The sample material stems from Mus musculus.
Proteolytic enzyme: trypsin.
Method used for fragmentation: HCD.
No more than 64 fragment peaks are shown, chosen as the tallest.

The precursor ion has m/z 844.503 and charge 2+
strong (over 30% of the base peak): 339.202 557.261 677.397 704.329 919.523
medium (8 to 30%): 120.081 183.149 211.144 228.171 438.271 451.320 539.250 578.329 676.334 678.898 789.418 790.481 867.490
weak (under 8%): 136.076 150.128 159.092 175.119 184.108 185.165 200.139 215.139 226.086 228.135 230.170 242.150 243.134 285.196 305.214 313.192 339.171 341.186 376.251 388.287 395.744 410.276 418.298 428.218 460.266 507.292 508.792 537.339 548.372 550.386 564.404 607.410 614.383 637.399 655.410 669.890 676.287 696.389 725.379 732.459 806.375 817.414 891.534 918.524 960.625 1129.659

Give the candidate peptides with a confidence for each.
1) [TMTpro]-AMAVLEPLQVVIT (prob. 0.99)

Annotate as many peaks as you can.
215.139  y2-H2O
305.214  tag ion
339.202  internal PLQ
376.251  b1
438.271  internal PLQV
507.292  b2
537.339  internal PLQVV
578.329  b3
677.397  b4
790.481  b5
891.534  a6
919.523  b6
1129.659  b8